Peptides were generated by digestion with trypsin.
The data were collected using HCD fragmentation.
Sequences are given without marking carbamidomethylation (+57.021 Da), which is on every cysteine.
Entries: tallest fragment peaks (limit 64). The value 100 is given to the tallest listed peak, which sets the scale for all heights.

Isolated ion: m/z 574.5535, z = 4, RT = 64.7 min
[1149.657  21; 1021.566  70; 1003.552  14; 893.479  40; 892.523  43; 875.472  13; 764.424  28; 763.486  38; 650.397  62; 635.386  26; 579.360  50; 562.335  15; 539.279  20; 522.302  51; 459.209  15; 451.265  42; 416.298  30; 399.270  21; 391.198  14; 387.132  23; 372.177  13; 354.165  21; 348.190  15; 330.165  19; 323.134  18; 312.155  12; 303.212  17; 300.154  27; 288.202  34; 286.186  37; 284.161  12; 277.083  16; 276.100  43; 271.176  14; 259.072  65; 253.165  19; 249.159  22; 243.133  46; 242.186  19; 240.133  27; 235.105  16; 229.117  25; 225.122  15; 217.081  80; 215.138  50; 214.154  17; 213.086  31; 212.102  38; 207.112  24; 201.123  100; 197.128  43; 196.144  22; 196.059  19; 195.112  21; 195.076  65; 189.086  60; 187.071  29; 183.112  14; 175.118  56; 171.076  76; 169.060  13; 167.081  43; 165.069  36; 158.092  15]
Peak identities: 189.086 [a2], 217.081 [b2], 286.186 [y2-NH3], 300.154 [int. IEG], 303.212 [y2], 312.155 [b3-H2O], 330.165 [b3], 348.190 [int. LAY], 354.165 [int. EEL-H2O], 372.177 [int. EEL], 399.270 [y3-NH3], 416.298 [y3], 459.209 [b4], 562.335 [y4-NH3], 579.360 [y4], 650.397 [y5], 763.486 [y6], 892.523 [y7], 1003.552 [y8-H2O], 1021.566 [y8], 1149.657 [y9]
Proposed peptides:
- TDLEM[Oxidation]QIEGLKEELAYLRK (99%)
Calculated monoisotopic mass: 2294.1828 Da
Error: +0.9 ppm
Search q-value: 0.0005
Observed mass: 2294.185 Da
Residues the ladder does not order: T1-D2, M5-L10, R18-K19